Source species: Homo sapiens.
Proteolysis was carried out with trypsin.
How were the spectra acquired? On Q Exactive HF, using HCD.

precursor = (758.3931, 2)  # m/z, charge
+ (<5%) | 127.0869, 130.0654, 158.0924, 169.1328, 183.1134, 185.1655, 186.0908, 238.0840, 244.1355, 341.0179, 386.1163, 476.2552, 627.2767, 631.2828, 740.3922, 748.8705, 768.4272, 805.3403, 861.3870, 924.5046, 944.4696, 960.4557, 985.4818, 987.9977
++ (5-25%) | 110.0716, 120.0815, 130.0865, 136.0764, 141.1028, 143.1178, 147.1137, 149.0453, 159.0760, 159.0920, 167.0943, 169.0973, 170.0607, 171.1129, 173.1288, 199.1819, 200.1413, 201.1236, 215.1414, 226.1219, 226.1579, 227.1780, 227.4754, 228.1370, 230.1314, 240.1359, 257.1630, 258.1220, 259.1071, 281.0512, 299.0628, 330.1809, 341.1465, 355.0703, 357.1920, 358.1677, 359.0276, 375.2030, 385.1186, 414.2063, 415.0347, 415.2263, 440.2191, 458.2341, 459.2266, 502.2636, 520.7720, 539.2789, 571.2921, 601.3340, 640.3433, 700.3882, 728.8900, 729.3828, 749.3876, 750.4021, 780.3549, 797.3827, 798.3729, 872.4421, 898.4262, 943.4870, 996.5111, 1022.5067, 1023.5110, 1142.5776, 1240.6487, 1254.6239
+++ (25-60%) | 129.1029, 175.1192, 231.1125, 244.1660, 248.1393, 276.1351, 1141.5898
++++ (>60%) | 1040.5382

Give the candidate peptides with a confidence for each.
QFVTPAD[Carbamidomethyl]VVSGNPK
Probability correct: 90%

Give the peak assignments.
y1 = 147.11, y2 = 244.17, y4 = 415.23, y5 = 502.26, y6 = 601.33, y7 = 700.39, y8 = 872.44, y9 = 943.49, y10 = 1040.54, y10++ = 520.77, y11 = 1141.59, y11++ = 571.29, y12 = 1240.65, b2 = 276.14, b3 = 375.20, b4 = 476.26, y1-H2O = 129.10, y1-NH3 = 130.09, y10-H2O = 1022.51, y10-NH3 = 1023.51, b2-H2O = 258.12, b2-NH3 = 259.11, b3-H2O = 357.19, b4-H2O = 458.23, b4-NH3 = 459.23, b7-H2O = 798.37, b8-NH3 = 898.43, b9-H2O = 996.51, b12-H2O = 1254.62, a2 = 248.14, parent-H2O++ = 749.39, internal PA-CO = 141.10, internal PA = 169.10, internal VT-CO = 173.13, internal VT-H2O = 183.11, internal VT = 201.12, internal PAD[Carbamidomethyl] = 341.15, imm(F) = 120.08

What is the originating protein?
Plastin-1 (PLS1, Q14651), residues 349 to 362; it is shared, with other genes numbering 1.

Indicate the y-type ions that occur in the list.
y1, y2, y4, y5, y6, y7, y8, y9, y10, y11 and y12.